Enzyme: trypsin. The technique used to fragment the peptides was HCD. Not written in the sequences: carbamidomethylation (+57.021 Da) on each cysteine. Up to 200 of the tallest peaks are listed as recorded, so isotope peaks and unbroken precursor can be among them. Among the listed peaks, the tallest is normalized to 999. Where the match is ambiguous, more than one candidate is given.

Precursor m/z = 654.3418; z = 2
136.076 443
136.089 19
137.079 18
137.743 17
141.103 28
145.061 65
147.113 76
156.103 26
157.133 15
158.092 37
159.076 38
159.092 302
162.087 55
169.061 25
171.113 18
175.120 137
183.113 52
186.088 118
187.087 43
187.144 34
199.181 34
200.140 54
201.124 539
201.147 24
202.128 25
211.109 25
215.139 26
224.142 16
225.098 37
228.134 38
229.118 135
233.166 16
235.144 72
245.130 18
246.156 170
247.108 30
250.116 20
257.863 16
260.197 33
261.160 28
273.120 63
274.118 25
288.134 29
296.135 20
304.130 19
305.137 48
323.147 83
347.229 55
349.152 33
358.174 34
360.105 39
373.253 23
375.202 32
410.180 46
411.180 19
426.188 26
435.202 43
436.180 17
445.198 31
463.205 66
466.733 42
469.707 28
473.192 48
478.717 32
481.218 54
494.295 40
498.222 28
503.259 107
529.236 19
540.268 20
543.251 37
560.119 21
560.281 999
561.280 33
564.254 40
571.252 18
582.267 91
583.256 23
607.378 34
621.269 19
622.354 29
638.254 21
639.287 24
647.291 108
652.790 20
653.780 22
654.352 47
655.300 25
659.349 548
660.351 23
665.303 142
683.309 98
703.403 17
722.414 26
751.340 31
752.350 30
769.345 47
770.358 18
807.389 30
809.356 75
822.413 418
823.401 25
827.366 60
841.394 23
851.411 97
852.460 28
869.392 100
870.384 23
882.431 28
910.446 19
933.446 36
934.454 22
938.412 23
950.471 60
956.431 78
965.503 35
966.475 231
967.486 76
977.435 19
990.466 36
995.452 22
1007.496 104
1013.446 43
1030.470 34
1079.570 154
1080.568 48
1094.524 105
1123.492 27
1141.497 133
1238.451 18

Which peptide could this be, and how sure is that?
DIIDEDIFSIK
ID confidence: 99%

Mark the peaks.
| m/z | ion |
|---|---|
| 147.11 | y1 |
| 260.20 | y2 |
| 347.23 | y3 |
| 494.30 | y4 |
| 607.38 | y5 |
| 722.41 | y6 |
| 966.48 | y8 |
| 1079.57 | y9 |
| 229.12 | b2 |
| 211.11 | b2-H2O |
| 1030.47 | b9-H2O |
| 201.12 | a2 |
| 202.13 | a2+i |
| 967.49 | y8+i |
| 1080.57 | y9+i |
Probably mixed in: NAHSATTWSGQYVGGAEAR (3+, m/z 654.98): y1 175.12, b2 186.09, y2 246.16, b3 323.15, b4 410.18, b5 481.22, y5 503.26, y6 560.28, y7 659.35, b7 683.31, y8 822.41, b8 869.39, y9 950.47, b10 1013.45, y11 1094.52, b11 1141.50